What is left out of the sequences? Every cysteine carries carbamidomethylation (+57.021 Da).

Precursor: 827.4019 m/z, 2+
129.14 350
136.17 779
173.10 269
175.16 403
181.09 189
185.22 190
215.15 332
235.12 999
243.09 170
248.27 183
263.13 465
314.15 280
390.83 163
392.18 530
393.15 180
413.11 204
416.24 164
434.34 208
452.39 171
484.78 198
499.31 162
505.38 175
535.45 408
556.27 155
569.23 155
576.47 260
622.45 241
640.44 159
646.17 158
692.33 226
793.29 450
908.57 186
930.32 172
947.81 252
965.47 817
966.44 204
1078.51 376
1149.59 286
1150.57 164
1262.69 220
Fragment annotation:
248.27 y2 +TK
434.34 y4 +AD
535.45 y5 +T
622.45 y6 +S
793.29 y8 +GN
908.57 y9 +D
965.47 y10 +G
1078.51 y11 +I
1149.59 y12 +A
1262.69 y13 +L
263.13 b2 +YV
392.18 b3 +E
505.38 b4 +L
576.47 b5 +A
129.14 y1-18
416.24 y4-18
235.12 a2
393.15 b3 13C
966.44 y10 13C
1150.57 y12 13C
Candidates:
  YVELAIGDGNSTADTK [99%]
Calculated mass: 1652.7893 Da
Error: -0.1 ppm
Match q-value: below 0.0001
Protein: Fatty acid synthase (MSMEI_4637, I7GCU8)
Residues: 753-768
Observed mass: 1652.789 Da
Residues the ladder does not order: Y1-V2, G9-N10, A13-D14, T15-K16

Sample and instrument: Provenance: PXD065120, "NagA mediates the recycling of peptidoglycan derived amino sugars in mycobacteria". This sample is of Mycolicibacterium smegmatis origin. Sample conditions: material: whole cells; medium: Middlebrook 7H9; time: mid-exponential phase (OD600 0.8); genotype: wild type. Protease: trypsin. Measured on Orbitrap Fusion. Fragment masses are of low resolution, good to about 0.5 m/z.